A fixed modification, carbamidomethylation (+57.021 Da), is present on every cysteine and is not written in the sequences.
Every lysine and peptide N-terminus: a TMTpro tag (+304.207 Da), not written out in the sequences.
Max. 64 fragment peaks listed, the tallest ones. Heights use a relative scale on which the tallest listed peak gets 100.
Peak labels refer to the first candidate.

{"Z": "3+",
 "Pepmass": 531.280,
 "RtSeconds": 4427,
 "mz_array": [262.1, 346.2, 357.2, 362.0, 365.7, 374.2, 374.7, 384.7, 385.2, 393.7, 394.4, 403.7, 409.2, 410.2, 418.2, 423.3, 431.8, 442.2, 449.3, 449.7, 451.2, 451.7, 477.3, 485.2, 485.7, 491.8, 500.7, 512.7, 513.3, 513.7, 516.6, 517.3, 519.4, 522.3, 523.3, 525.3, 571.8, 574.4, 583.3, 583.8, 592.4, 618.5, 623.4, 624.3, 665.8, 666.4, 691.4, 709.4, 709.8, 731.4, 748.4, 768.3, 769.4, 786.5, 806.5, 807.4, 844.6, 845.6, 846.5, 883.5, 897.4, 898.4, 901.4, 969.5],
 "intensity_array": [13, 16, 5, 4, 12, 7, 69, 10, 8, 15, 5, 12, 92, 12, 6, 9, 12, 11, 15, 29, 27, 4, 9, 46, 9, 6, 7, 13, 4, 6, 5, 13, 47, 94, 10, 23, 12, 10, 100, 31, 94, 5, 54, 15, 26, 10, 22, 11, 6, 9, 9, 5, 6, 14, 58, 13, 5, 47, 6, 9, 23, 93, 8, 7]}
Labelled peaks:
262.1: y2
409.2: y3
522.3: y4
623.4: y5
786.5: y6
393.7: y6^2+
901.4: y7
451.2: y7^2+
500.7: y8^2+
477.3: b2
691.4: b4
806.5: b5
403.7: b5^2+
969.5: b6
485.2: b6^2+
665.8: b9^2+
709.4: b10^2+
769.4: y6-17
384.7: y6-18^2+
883.5: y7-18
491.8: y8-18^2+
574.4: b3-18
583.3: b8-18^2+
449.3: a2
592.4: b8^2+ or b3
525.3: precursor-18^3+
410.2: y3 13C
523.3: y4 13C
624.3: y5 13C
807.4: b5 13C
ID: TADVDYTIFSR
Confidence: 99%
Chemical formula: C65[13C]7H111N15[15N]2O23
Matched intensity: 60%
Backbone bonds with an ion: 9 of 10
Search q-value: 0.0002
Residues whose order the peaks leave open: T1-A2

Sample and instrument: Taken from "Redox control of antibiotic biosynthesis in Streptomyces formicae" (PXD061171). Species sampled: Streptomyces formicae. Sample details: material: whole-cell biomass; medium: SFM agar; time: 5 days growth. The enzyme used for digestion was trypsin. Instrument and fragmentation method: Orbitrap Eclipse, CID. Fragments were measured at unit resolution, so match them within 0.5 m/z.